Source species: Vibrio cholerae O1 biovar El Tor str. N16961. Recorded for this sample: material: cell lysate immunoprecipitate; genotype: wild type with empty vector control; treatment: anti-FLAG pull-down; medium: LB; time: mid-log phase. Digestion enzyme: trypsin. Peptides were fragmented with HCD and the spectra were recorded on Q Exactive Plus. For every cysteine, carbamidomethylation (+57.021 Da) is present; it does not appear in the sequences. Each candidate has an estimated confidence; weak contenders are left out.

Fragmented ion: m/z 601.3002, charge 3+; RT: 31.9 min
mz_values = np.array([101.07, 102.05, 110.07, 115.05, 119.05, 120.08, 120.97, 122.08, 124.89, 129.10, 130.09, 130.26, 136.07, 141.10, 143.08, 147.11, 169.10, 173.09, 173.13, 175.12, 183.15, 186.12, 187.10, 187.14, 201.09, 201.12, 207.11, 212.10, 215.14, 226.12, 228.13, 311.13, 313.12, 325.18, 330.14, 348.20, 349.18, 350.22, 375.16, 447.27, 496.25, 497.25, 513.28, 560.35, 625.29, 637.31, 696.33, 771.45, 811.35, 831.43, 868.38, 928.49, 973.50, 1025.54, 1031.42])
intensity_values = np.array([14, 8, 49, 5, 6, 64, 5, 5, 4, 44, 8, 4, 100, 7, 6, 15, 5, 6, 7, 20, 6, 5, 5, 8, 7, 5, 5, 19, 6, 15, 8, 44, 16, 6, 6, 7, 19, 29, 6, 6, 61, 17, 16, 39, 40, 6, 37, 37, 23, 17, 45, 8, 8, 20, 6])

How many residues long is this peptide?
The peptide is 16 residues long.

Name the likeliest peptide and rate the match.
- LVHPIPNYGDAEFSSR	0.99

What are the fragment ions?
  175.12 y1
  349.18 y3
  496.25 y4
  625.29 y5
  696.33 y6
  811.35 y7
  868.38 y8
  350.22 b3
  447.27 b4
  560.35 b5
  771.45 b7
  173.09 internal AE-CO
  201.09 internal AE
  212.10 internal PN
  325.18 internal IPN
  348.20 internal HPI
  375.16 internal PNY
  102.05 E immonium
  110.07 H immonium
  120.08 F immonium
  136.07 Y immonium

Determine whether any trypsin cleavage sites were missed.
No missed sites.

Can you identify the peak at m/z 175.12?
The identity of the m/z 175.12 peak is y1: the last residue (R), charge 1+.

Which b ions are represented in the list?
b3, b4, b5 and b7.

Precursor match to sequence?
The theoretical value, m/z 601.3004, yields a relative error of -0.4 ppm.